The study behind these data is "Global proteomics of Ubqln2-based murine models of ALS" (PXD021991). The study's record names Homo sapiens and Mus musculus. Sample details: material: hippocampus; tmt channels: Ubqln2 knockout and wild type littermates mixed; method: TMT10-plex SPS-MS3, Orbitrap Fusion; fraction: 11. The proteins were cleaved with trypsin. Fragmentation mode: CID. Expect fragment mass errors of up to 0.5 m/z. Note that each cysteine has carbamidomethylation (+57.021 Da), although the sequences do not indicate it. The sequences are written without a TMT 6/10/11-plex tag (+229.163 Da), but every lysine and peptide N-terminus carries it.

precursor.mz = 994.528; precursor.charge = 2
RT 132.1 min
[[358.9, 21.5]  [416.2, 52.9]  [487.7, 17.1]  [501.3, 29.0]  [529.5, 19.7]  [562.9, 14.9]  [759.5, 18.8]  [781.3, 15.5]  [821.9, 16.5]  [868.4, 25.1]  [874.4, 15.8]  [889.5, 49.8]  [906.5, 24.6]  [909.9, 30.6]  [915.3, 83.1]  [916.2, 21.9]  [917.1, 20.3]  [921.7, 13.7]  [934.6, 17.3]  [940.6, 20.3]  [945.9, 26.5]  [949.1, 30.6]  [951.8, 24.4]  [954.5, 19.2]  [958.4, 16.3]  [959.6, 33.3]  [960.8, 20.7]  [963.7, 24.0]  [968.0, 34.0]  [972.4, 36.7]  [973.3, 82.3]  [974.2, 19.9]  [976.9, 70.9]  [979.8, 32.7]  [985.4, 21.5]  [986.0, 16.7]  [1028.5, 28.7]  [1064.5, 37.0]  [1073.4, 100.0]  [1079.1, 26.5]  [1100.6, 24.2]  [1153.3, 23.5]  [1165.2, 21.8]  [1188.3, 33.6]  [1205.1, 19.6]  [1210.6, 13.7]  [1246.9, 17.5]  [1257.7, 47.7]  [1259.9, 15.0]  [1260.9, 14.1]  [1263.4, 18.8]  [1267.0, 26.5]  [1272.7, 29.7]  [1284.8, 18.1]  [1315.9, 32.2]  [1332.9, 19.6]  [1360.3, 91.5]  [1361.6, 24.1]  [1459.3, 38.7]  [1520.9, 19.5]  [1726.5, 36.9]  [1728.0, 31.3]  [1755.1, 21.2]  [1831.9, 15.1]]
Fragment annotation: b1 = 358.9, b2 = 416.2, a3 = 501.3, b7 = 915.3, b7 isotope = 916.2, precursor-H2O^2 = 985.4, b8 = 1028.5, y10 = 1073.4, y11 = 1188.3, y13 = 1360.3, y14 = 1459.3, b15 = 1726.5
Putative IDs:
1. EGIVTADIIGVANEDSR [95%]
Chemical formula: C81[13C]4H143N22[15N]O31
Theoretical neutral mass: 1987.0425 Da
Bonds covered: 8 of 16
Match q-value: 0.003
Source protein: Teneurin-1 (Tenm1, Q9WTS4)
Order not shown by the fragments: T5-A6, I9-D15, S16-R17